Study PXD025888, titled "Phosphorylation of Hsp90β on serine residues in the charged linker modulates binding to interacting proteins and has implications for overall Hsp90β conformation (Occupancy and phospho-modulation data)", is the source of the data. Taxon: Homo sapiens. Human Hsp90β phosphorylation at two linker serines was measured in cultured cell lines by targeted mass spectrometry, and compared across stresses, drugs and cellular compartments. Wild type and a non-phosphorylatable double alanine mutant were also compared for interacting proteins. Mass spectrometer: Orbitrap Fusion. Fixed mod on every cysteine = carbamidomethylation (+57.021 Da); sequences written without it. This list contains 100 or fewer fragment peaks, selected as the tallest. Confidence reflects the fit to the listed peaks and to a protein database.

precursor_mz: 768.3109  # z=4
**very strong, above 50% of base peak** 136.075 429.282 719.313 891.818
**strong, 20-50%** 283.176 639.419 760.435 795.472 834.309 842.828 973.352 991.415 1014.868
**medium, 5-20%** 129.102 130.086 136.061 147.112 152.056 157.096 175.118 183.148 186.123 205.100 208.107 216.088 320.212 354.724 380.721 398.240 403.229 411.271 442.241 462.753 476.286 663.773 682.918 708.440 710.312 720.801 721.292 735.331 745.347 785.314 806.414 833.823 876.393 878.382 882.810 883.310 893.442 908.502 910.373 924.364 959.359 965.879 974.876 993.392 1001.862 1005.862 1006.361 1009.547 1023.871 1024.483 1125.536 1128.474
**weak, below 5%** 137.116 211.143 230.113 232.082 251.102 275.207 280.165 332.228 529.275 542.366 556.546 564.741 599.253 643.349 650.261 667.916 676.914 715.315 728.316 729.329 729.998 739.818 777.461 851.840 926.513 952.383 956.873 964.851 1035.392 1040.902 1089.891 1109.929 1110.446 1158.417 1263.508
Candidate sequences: {"GRLDSSEMDHS[Phospho]ENEDYTMSS[Phospho]PLPGKK": "very strong, 99%"}
Modified residues: phosphorylation on S11 and phosphorylation on S20 | Elemental formula: C119H190N34O53P2S2 | Calculated monoisotopic mass: 3069.2134 Da | Matched intensity: 64% | Protein: Sister chromatid cohesion protein PDS5 homolog B (PDS5B, Q9NTI5) | Protein positions: 1172-1197 | Organism: Homo sapiens | Measured neutral mass: 3069.214 Da | Order not shown by the fragments: G1-D4, S6-E7, S11-E14
Marked peaks: 129.10: y1-H2O; 130.09: y1-NH3; 136.08: imm(Y); 147.11: y1; 183.15: internal-PL-CO; 186.12: internal-GK; 211.14: internal-PL; 275.21: y2; 283.18: internal-PGK; 320.21: y6 2+; 332.23: y3; 354.72: y7-H3PO4 2+; 398.24: y8-H3PO4 2+; 411.27: y4-H2O; 429.28: y4; 442.24: b4; 529.28: b5; 542.37: y5; 564.74: b10 2+; 599.25: b11-H3PO4 2+; 639.42: y6; 663.77: b12-H3PO4 2+; 682.92: b17 3+; 708.44: y7-H3PO4; 720.80: b13-H3PO4 2+; 721.29: b13-H3PO4 2+ isotope; 728.32: b7-NH3; 729.33: b7-NH3 isotope; 745.35: b7; 785.31: b14-H3PO4 2+; 795.47: y8-H3PO4; 806.41: y7; 834.31: b14 2+; 842.83: b15-H3PO4 2+; 876.39: b8; 882.81: b15-H2O 2+; 883.31: b15-NH3 2+; 891.82: b15 2+; 893.44: y8; 924.36: b16-H3PO4 2+; 926.51: y9-H3PO4; 973.35: b16 2+; 974.88: b17-H3PO4 2+; 991.42: b9; 1014.87: b17-H2O 2+; 1023.87: b17 2+; 1024.48: y9; 1125.54: y10; 1128.47: b10